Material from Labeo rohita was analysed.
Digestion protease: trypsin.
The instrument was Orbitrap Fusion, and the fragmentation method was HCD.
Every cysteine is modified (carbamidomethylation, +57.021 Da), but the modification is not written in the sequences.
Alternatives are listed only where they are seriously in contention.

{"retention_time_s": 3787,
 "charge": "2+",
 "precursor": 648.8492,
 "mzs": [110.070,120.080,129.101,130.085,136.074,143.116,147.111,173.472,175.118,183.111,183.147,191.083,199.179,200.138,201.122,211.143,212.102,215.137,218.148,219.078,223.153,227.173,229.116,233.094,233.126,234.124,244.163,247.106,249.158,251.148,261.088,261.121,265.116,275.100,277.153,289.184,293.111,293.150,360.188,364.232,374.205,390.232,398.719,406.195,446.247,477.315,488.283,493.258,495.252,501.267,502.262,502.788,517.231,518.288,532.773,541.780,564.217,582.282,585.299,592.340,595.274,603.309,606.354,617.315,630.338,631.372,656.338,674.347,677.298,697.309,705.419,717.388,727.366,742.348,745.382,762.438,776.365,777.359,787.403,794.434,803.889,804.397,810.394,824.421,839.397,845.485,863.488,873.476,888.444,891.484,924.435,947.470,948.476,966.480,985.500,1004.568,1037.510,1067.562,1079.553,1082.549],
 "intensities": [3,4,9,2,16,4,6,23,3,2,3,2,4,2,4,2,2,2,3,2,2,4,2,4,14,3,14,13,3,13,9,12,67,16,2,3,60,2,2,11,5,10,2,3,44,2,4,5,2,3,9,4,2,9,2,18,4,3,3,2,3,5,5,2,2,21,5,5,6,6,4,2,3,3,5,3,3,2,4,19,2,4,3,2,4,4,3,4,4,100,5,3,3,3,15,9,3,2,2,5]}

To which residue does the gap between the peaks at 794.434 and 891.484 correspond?
The gap is 97.050, which matches proline (P), residue mass 97.053.

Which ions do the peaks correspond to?
- y8, 891.48
- a2, 265.12
- b2, 293.11
- y8 2+, 446.25
- y6, 631.37
- y7, 794.43
- b2-H2O, 275.10
- immonium Y, 136.07
- PY-CO internal, 233.13
- PY internal, 261.12
- y4, 390.23
- y5, 518.29
- y1-H2O, 129.10
- PYLQ internal, 502.26
- y9, 1004.57
- y1, 147.11
- PYLQTA internal, 674.35
- YLP internal, 374.21
- PYLQT internal, 603.31
- y8-H2O, 873.48
- y2-NH3, 201.12
- y9 2+, 502.79
- YL-CO internal, 249.16
- y3, 289.18
- y2, 218.15
- LP-CO internal, 183.15
- b3, 406.20
- y5-NH3, 501.27
- y2-H2O, 200.14
- y1-NH3, 130.09
- LP internal, 211.14
- YL internal, 277.15

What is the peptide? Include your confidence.
EYLPYLQTAAK (probable, 90%)

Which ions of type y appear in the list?
y1, y2, y3, y4, y5, y6, y7, y8 and y9.